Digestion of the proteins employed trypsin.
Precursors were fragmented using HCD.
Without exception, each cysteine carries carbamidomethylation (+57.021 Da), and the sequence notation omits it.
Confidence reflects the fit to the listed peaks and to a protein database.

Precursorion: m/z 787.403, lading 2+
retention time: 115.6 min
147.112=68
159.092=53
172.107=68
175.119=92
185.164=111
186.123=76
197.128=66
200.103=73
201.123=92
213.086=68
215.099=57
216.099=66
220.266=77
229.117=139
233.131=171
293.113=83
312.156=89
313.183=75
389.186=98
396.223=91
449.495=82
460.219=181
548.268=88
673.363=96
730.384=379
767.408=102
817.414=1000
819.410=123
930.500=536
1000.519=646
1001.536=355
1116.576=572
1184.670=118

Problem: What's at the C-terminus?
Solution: Arginine, written R.

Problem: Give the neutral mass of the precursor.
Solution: It is 1572.791 Da, since (m/z − 1.00728) × 2 gives that value.

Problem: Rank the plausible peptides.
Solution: LDTQWLSGAAINER - confident

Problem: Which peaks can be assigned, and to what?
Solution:
m/z 159.092: imm. W
m/z 175.119: y1
m/z 200.103: int(GAA)
m/z 201.123: a2
m/z 216.099: int(SGA)
m/z 229.117: b2
m/z 312.156: b3-H2O
m/z 673.363: y6
m/z 730.384: y7
m/z 817.414: y8
m/z 930.500: y9
m/z 1116.576: y10

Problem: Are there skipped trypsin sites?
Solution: The peptide contains none.